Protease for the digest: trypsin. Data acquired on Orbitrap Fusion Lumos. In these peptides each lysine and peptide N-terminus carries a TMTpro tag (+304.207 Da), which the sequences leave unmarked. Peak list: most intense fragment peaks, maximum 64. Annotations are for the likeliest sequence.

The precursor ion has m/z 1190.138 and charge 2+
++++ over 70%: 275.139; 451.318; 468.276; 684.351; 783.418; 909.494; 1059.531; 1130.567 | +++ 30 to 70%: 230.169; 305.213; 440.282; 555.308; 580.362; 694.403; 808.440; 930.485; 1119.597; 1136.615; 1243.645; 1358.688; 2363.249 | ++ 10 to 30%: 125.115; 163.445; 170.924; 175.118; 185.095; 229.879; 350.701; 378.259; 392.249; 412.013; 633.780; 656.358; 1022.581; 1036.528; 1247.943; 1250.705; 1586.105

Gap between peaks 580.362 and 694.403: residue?
The match is asparagine (N): gap 114.041, residue mass 114.043.

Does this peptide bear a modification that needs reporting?
None.

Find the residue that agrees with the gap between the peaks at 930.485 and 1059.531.
A residue mass of 129.043, that of glutamate (E), matches the observed gap of 129.046.

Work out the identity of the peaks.
y1 +K (451.318) | y2 +E (580.362) | y3 +N (694.403) | y4 +N (808.440) | y5 +T (909.494) | y6 +I (1022.581) | y7 +N (1136.615) | b1 +Y (468.276) | b2 +S (555.308) | b3 +E (684.351) | b4 +V (783.418) | b5 +F (930.485) | b6 +E (1059.531) | b7 +A (1130.567) | b8 +I (1243.645) | y7-NH3 (1119.597) | a1 (440.282) | a3 (656.358) | whole tag (305.213)

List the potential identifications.
YSEVFEAINITNNEK (0.99)

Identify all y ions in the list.
y1, y2, y3, y4, y5, y6 and y7.

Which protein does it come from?
Casein kinase II subunit alpha (Csnk2a1, Q60737), residues 50 to 64.

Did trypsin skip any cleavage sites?
Missed cleavages: none.